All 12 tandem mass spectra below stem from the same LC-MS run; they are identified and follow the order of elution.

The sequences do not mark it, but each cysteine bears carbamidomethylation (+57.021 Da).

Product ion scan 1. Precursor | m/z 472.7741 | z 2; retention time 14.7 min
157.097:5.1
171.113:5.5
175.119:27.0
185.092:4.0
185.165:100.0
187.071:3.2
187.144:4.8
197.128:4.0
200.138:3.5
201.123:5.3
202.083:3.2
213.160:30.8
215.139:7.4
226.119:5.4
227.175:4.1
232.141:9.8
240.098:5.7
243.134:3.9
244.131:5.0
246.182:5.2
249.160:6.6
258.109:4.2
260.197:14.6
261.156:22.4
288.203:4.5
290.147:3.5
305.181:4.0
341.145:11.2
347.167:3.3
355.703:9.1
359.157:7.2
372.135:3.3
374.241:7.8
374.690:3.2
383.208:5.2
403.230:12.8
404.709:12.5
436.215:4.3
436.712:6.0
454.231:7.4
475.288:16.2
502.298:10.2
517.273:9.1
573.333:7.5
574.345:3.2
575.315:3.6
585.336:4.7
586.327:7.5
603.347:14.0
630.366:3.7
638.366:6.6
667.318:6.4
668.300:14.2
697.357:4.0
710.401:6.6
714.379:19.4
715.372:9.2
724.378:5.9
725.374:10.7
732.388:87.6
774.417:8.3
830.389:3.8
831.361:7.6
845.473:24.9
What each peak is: 261.16 y2+, 374.24 y3+, 475.29 y4+, 603.35 y5+, 732.39 y6+, 845.47 y7+, 213.16 b2+, 244.13 y2-NH3+, 585.34 y5-H2O+, 714.38 y6-H2O+, 185.17 a2+, 187.14 internal TL-CO, 197.13 internal TL-H2O, 215.14 internal TL, 240.10 internal EQ-H2O, 243.13 internal IE, 258.11 internal EQ, 341.15 internal EQT-H2O, 359.16 internal EQT
Sequence: VIEQTLNK (0.99)
Precursor mass error: -0.2 ppm
Explained intensity: 55%
Bonds covered: 6 of 7
From protein: Acetyl-coenzyme A carboxylase carboxyl transferase subunit beta, chloroplastic (accD, Q3C1J3)
Residues: 437-444
Measured neutral mass: 943.534 Da

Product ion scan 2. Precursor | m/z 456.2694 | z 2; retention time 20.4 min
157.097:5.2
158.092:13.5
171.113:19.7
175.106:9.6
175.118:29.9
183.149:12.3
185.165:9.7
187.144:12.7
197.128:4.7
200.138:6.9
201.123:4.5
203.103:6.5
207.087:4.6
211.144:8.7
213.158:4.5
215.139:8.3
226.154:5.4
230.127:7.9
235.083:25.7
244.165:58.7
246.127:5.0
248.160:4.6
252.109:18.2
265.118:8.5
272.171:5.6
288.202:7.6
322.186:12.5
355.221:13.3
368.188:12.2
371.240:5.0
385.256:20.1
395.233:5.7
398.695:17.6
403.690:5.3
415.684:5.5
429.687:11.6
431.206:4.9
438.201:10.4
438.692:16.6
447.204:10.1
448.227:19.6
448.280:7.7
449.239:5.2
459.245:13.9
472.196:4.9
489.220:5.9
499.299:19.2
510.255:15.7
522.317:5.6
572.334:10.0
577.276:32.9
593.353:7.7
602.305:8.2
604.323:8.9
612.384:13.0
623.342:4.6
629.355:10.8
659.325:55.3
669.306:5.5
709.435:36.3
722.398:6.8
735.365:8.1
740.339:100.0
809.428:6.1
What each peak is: 175.12 y1+, 272.17 y2+, 371.24 y3+, 499.30 y4+, 612.38 y5+, 709.44 y6+, 355.22 y6++, 203.10 b2+, 158.09 y1-NH3+, 395.23 b4-H2O+, 623.34 b6-NH3+, 175.11 a2+
Sequence: TTPLQVPR (0.99)
Precursor mass error: +0.7 ppm
Explained intensity: 19%
Bonds covered: 6 of 7
From protein: Aldo-keto reductase 2 isoform X1 (LOC107823183, A0AC58SK11)
Residues: 4-11
Measured neutral mass: 910.524 Da
Probably co-isolated: NATLTNEKEVEAHPIR (4+), giving 288.20 y2+, 385.26 y3+, 522.32 y4+, 593.35 y5+, 722.40 y6+

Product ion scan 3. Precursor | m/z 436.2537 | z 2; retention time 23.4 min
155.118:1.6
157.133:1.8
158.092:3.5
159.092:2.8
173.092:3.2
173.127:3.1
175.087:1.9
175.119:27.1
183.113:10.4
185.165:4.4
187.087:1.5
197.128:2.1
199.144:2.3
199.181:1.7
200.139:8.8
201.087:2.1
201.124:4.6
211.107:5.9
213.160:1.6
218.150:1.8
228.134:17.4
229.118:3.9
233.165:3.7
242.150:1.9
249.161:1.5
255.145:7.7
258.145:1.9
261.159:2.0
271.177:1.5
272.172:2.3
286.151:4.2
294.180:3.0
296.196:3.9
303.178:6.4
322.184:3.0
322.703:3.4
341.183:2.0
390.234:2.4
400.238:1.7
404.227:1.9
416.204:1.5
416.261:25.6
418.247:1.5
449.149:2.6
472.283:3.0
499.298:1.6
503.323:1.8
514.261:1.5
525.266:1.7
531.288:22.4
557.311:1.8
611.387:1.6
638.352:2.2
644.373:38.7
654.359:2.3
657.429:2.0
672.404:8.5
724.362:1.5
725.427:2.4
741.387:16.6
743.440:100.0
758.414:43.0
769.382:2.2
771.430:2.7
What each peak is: 175.12 y1+, 303.18 y2+, 416.26 y3+, 531.29 y4+, 644.37 y5+, 758.41 y6+, 228.13 b2+, 158.09 y1-NH3+, 286.15 y2-NH3+, 514.26 y4-NH3+, 741.39 y6-NH3+, 211.11 b2-NH3+, 200.14 a2+, 201.12 internal LD-CO, 229.12 internal LD, 242.15 internal IQ
Sequence: INLDIQR (0.99)
Precursor mass error: +0.6 ppm
Explained intensity: 51%
Bonds covered: 6 of 6
Measured neutral mass: 870.493 Da

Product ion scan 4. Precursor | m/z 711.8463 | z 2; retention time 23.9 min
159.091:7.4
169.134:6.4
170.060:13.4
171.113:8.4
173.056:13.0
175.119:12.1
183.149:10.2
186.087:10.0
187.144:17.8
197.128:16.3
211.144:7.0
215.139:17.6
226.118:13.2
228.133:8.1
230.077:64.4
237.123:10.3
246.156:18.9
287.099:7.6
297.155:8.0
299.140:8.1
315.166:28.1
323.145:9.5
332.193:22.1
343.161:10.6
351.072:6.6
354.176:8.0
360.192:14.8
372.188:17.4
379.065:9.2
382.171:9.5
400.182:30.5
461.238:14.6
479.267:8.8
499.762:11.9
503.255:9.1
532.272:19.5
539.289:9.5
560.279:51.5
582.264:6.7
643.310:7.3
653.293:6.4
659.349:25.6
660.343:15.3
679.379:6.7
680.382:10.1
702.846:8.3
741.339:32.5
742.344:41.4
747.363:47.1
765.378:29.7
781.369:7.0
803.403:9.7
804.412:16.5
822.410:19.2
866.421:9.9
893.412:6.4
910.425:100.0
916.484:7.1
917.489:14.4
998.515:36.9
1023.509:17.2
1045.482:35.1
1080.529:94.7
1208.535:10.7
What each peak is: 332.19 y3+, 461.24 y4+, 532.27 y5+, 747.36 y7+, 910.43 y8+, 1023.51 y9+, 1080.53 y10+, 173.06 b2+, 230.08 b3+, 343.16 b4+, 400.18 b5+, 315.17 y3-NH3+, 643.31 y6-NH3+, 503.26 y9-H2O++, 382.17 b5-H2O+, 372.19 a5+, 702.85 prec-H2O++, 171.11 internal GI, 186.09 internal GQ, 228.13 internal GGI
Sequence: DGGIGIYSQAEGQK (0.99)
Precursor mass error: -0.4 ppm
Explained intensity: 45%
Bonds covered: 9 of 13
Measured neutral mass: 1421.678 Da

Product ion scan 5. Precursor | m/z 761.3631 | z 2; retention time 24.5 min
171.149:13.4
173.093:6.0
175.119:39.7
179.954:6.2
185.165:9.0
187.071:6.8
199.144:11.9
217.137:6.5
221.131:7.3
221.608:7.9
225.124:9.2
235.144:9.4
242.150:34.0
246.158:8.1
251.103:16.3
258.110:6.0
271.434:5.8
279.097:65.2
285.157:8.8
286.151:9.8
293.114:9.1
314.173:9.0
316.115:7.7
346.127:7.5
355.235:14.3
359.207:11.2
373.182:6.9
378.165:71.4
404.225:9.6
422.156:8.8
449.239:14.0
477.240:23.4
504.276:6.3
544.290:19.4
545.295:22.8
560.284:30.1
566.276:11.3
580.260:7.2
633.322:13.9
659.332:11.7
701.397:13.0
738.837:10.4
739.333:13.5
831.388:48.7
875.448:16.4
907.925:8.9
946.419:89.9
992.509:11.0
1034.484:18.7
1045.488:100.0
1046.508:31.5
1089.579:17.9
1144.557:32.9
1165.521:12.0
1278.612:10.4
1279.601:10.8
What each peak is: 175.12 y1+, 831.39 y8+, 946.42 y9+, 1045.49 y10+, 1144.56 y11+, 279.10 b2+, 378.17 b3+, 251.10 a2+, 171.15 internal VV-CO, 173.09 internal AT, 187.07 internal DA, 199.14 internal VV, 314.17 internal DVV
Sequence: YDVVVDATDNAPSR (0.99)
Precursor mass error: +0.6 ppm
Explained intensity: 49%
Bonds covered: 6 of 13
Measured neutral mass: 1520.712 Da

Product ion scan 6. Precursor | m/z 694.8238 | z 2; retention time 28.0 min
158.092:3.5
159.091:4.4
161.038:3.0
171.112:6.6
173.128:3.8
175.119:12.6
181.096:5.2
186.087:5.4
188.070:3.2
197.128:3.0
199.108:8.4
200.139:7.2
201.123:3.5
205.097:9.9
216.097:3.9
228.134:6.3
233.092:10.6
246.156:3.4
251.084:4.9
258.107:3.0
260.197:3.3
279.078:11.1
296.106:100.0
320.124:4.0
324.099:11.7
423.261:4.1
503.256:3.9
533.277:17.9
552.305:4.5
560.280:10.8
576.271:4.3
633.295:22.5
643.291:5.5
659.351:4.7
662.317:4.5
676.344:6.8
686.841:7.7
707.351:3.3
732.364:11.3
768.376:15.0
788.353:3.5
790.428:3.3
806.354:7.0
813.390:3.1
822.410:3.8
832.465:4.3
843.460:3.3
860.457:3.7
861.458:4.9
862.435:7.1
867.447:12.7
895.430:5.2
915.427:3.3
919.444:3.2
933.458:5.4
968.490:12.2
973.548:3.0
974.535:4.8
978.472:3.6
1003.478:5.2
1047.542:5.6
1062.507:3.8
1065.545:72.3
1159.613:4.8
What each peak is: 260.20 y2+, 423.26 y3+, 552.31 y4+, 768.38 y6+, 867.45 y7+, 968.49 y8+, 1065.55 y9+, 533.28 y9++, 324.10 b2+, 1047.54 y9-H2O+, 296.11 a2+, 171.11 internal PT-CO, 173.13 internal TV-CO, 181.10 internal PT-H2O, 199.11 internal PT, 201.12 internal TV, 643.29 internal PTVSEE
Sequence: CYPTVSEEYLK (0.99)
Precursor mass error: +0.1 ppm
Explained intensity: 52%
Bonds covered: 7 of 10
Measured neutral mass: 1387.633 Da

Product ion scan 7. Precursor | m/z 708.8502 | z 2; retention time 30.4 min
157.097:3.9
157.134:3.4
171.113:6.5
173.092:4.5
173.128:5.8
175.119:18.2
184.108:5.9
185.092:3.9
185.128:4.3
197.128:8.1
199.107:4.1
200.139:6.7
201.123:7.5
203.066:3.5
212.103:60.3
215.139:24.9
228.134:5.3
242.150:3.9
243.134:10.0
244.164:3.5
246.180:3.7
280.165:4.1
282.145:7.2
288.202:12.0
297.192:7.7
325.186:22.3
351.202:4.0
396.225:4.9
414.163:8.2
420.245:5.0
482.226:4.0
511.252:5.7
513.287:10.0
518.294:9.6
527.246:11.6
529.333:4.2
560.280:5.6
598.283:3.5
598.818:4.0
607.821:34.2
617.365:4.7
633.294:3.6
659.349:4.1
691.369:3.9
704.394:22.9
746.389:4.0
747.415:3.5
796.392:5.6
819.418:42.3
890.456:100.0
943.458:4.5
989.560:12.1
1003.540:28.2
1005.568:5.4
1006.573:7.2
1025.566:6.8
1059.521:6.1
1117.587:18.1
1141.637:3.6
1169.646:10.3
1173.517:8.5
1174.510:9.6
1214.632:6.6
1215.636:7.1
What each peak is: 175.12 y1+, 288.20 y2+, 518.29 y4+, 617.37 y5+, 704.39 y6+, 819.42 y7+, 890.46 y8+, 1003.54 y9+, 1117.59 y10+, 1214.63 y11+, 607.82 y11++, 203.07 b2+, 414.16 b4+, 527.25 b5+, 598.28 b6+, 598.82 y11-H2O++, 157.13 internal LA-CO, 173.13 internal VT-CO, 184.11 internal PN-CO, 185.13 internal LA, 200.14 internal NL-CO, 201.12 internal VT, 212.10 internal PN, 215.14 internal EL-CO, 228.13 internal NL, 243.13 internal EL, 325.19 internal PNL, 396.23 internal PNLA, 511.25 internal PNLAD, 1215.64 y11+ M+1
Sequence: SDPNLADSVTELR (0.99)
Precursor mass error: -2.4 ppm
Explained intensity: 72%
Bonds covered: 10 of 12
From protein: Photosystem II repair protein PSB27-H1, chloroplastic (LOC104235950, A0A1U7XMA9)
Residues: 91-103
Measured neutral mass: 1415.686 Da

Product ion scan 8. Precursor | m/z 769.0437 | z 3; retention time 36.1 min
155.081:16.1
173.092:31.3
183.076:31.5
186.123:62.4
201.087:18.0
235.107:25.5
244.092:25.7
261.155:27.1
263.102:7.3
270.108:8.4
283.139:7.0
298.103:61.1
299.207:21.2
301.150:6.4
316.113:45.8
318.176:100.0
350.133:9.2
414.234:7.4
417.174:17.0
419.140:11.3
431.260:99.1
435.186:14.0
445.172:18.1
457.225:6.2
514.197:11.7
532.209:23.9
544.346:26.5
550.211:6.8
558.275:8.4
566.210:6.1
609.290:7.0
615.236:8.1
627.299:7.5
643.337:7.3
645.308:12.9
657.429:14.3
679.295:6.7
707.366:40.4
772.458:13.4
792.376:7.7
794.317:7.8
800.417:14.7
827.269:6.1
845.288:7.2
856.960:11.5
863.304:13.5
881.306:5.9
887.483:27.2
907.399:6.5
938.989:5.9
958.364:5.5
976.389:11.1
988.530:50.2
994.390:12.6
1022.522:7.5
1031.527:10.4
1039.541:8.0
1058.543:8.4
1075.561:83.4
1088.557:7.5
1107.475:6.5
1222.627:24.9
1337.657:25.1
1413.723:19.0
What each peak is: 643.34 y5+, 1088.56 y9+, 1413.72 y12+, 707.37 y12++, 800.42 y14++, 856.96 y15++, 244.09 b2+, 1022.52 y18-H2O++, 298.10 b3-NH3+
Sequence: DQADYISVPVEGPYKPAHYR (0.90)
Precursor mass error: -3.6 ppm
Explained intensity: 15%
Bonds covered: 6 of 19
Measured neutral mass: 2304.109 Da

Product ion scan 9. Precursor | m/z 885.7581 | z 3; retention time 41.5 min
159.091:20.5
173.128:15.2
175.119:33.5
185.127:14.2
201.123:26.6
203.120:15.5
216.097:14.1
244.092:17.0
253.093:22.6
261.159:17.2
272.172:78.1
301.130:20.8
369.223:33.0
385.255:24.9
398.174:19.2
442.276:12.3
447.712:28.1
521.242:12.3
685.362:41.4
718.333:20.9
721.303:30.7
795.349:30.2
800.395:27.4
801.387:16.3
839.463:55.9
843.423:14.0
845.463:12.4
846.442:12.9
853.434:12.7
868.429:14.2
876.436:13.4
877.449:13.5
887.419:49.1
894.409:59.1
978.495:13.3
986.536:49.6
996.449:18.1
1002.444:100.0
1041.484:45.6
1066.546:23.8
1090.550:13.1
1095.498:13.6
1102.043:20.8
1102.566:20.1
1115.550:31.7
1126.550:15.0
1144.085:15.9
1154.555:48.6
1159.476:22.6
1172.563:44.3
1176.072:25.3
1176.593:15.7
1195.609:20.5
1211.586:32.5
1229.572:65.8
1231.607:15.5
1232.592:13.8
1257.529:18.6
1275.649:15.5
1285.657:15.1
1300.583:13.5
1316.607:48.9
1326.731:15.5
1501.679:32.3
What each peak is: 175.12 y1+, 272.17 y2+, 385.26 y3+, 685.36 y6+, 800.40 y7+, 887.42 y8+, 1002.44 y9+, 1115.55 y10+, 1172.56 y11+, 1229.57 y12+, 1316.61 y13+, 1501.68 y15+, 253.09 b2+, 795.35 b7+, 398.17 b7++, 894.41 b8+, 447.71 b8++, 1041.48 b9+, 521.24 b9++, 1154.56 b10+, 1211.59 b11+, 1275.65 b12-CH4SO+, 216.10 internal QS, 244.09 internal NE, 261.16 internal FL
Sequence: DHPGM(+15.99)IQVFLGQSGGLDSDGNELPR (0.98)
Precursor mass error: +4.9 ppm
Explained intensity: 55%
Bonds covered: 17 of 24
Measured neutral mass: 2654.252 Da

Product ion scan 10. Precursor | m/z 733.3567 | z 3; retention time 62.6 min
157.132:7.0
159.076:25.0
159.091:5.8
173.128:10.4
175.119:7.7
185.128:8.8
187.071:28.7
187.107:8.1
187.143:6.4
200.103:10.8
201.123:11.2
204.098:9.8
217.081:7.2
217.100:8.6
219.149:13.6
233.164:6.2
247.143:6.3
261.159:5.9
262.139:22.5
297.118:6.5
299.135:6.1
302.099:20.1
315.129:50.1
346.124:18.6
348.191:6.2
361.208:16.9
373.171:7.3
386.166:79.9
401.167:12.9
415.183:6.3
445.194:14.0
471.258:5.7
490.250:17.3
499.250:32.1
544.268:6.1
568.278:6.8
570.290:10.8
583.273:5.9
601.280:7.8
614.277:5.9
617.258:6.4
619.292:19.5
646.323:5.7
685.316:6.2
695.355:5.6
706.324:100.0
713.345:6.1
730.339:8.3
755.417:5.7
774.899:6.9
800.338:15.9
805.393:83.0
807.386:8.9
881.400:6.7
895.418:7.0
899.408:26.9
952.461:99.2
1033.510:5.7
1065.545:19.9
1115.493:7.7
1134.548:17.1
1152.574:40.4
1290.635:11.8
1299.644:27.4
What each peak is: 262.14 y2+, 361.21 y3+, 490.25 y4+, 619.29 y5+, 706.32 y6+, 805.39 y7+, 952.46 y8+, 1065.55 y9+, 1152.57 y10+, 1299.64 y11+, 187.07 b2+, 315.13 b3+, 386.17 b4+, 499.25 b5+, 570.29 b6+, 685.32 b7+, 800.34 b8+, 899.41 b9+, 601.28 y5-H2O+, 568.28 y10-NH3++, 297.12 b3-H2O+, 881.40 b9-H2O+, 1115.49 b11-H2O+, 159.08 a2+, 471.26 a5+, 157.13 internal AI-CO, 173.13 internal SL-CO, 185.13 internal AI, 187.11 internal VS, 200.10 internal AQ, 201.12 internal SL, 217.08 internal SE, 219.15 internal VF-CO, 233.16 internal LF-CO, 247.14 internal VF, 261.16 internal LF, 302.10 internal ADD, 346.12 internal SEE, 348.19 internal FSL, 401.17 internal ADDV, 415.18 internal IADD, 445.19 internal VSEE
Sequence: DAQAIADDVFSLFVSEEVDK (0.99)
Precursor mass error: +2.6 ppm
Explained intensity: 85%
Bonds covered: 17 of 19
Measured neutral mass: 2197.048 Da

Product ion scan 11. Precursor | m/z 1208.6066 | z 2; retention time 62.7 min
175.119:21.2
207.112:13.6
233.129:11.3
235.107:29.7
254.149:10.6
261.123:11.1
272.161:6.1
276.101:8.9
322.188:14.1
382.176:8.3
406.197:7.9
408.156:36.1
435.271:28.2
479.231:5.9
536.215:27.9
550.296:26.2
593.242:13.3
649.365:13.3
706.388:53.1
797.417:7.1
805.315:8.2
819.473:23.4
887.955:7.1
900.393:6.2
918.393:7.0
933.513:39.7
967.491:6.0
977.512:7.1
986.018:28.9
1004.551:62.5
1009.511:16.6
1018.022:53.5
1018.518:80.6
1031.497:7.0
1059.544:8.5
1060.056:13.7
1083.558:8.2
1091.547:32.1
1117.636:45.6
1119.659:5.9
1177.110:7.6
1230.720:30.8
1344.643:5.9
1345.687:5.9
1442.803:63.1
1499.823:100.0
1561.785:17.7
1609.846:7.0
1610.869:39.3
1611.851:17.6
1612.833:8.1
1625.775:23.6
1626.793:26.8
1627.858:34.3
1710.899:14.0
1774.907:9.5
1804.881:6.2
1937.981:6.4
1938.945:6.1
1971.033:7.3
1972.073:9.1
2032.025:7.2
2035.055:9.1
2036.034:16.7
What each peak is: 175.12 y1+, 322.19 y2+, 435.27 y3+, 550.30 y4+, 649.37 y5+, 706.39 y6+, 819.47 y7+, 933.51 y8+, 1004.55 y9+, 1117.64 y10+, 1230.72 y11+, 1442.80 y13+, 1499.82 y14+, 1627.86 y15+, 1774.91 y16+, 887.96 y16++, 1937.98 y17+, 2035.06 y18+, 1018.02 y18++, 1091.55 y19++, 235.11 b2+, 382.18 b3+, 479.23 b4+, 1610.87 y15-NH3+, 1971.03 y18-CH4SO+, 986.02 y18-CH4SO++, 1009.51 y18-NH3++, 207.11 a2+, 233.13 internal PY-CO, 261.12 internal PY, 276.10 internal M(+15.99)Q, 408.16 internal PYM(+15.99), 536.22 internal PYM(+15.99)Q, 593.24 internal PYM(+15.99)QG, 1018.52 y18++ M+1
Sequence: SFFPYM(+15.99)QGPDLLANLGVDIFR (0.99)
Precursor mass error: +2.2 ppm
Explained intensity: 78%
Bonds covered: 18 of 20
Measured neutral mass: 2415.199 Da

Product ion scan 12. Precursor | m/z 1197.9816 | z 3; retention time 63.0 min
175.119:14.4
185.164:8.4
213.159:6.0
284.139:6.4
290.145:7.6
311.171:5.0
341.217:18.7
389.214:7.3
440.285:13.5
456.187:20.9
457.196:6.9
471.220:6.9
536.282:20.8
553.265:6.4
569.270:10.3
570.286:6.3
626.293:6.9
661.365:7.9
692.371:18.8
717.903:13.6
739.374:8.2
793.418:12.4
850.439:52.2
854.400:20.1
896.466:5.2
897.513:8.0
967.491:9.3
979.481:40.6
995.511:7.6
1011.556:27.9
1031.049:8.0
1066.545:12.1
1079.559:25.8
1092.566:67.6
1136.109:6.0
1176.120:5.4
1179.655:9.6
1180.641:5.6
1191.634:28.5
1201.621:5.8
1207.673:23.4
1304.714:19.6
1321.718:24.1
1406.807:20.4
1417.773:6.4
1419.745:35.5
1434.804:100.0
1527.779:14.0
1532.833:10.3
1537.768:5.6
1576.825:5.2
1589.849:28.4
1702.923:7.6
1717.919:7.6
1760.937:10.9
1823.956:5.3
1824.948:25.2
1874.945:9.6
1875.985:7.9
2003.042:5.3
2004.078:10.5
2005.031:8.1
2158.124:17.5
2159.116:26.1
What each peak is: 175.12 y1+, 290.15 y2+, 389.21 y3+, 536.28 y4+, 692.37 y6+, 793.42 y7+, 850.44 y8+, 979.48 y9+, 1092.57 y10+, 1191.63 y11+, 1304.71 y12+, 1419.75 y13+, 1532.83 y14+, 1589.85 y15+, 1702.92 y16+, 2158.12 y20+, 1079.56 y20++, 1136.11 y21++, 1576.83 y29++, 213.16 b2+, 341.22 b3+, 440.29 b4+, 897.51 b8+, 1011.56 b9+, 1207.67 b11+, 1321.72 b12+, 661.37 b12++, 1434.80 b13+, 717.90 b13++, 1717.92 b15+, 1417.77 b13-NH3+, 185.16 a2+, 1406.81 a13+, 284.14 internal PW, 311.17 internal NPV, 456.19 internal PWGD, 569.27 internal PWGDL, 626.29 internal PWGDLG, 2159.12 y20+ M+1
Sequence: VIQVVSDRNPVNLPWGDLGIDLVIEGTGVFVDR (0.99)
Precursor mass error: +3.7 ppm
Explained intensity: 78%
Bonds covered: 24 of 32
Measured neutral mass: 3590.923 Da

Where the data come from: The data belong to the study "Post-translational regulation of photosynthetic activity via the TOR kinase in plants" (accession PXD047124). The biological source of the sample is Nicotiana benthamiana. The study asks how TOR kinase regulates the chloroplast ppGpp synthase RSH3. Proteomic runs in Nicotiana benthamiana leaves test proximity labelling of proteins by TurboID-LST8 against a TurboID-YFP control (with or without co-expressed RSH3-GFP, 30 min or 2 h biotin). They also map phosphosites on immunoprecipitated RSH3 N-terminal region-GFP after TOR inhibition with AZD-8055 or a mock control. Sample details: material: leaf; treatment: biotin labelling; time: 2 h; extract: streptavidin enrichment of biotinylated proteins. Digestion was done with trypsin. Spectra were acquired by HCD fragmentation; the instrument was Q Exactive.